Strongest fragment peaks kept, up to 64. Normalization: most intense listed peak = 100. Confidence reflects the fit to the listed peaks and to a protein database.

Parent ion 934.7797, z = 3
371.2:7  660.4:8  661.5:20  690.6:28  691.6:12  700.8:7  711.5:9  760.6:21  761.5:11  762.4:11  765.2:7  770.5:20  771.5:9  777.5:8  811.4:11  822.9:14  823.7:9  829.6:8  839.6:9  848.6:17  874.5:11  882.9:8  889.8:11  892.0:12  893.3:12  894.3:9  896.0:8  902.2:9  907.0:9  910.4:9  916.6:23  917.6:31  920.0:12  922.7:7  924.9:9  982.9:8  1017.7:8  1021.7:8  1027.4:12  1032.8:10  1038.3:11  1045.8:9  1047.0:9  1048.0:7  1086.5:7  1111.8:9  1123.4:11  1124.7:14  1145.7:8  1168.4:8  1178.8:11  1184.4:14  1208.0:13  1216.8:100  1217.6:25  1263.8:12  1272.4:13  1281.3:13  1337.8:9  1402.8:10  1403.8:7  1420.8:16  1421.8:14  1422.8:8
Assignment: KLEPIEEDTAHHGAEQQQATAAGSQR (almost certain)
Modified residues: none
Intensity explained: 39%
Bonds covered: 17 of 25
Precursor neutral mass: 2801.317 Da
Stretches of unproven order: D8-T9, A10-H11, G13-A14, T20-A22, G23-R26
Ion assignments:
690.6 y7
691.6 y7 iso1
765.2 b14++
770.5 y15++
829.6 b15++
839.6 b7
874.5 y17++
889.8 y9
982.9 y19++
1017.7 y10
1021.7 b18++
1047.0 y20++
1111.8 y21++
1145.7 y11
1168.4 y22++
1178.8 b22++
1216.8 y23++
1263.8 b11
1281.3 y24++
1337.8 y25++
1402.8 y14
1403.8 y14 iso1

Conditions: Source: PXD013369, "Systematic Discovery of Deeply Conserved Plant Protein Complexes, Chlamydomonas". The sample was obtained from Chlamydomonas reinhardtii. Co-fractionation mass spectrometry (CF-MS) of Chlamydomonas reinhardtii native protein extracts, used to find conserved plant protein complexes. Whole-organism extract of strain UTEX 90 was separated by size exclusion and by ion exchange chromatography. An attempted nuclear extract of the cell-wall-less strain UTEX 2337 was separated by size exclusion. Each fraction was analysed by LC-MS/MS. Sample conditions: run type: fraction series; strain: UTEX 2337 (cell wall-less); material: whole cells; extract: nuclear extract (CelLytic PN kit); method: size exclusion fractionation (BioSep-SEC-s4000), Orbitrap Fusion; fraction: 34. Digestion was done with trypsin. Low-resolution MS/MS; allow 0.5 m/z on fragment masses.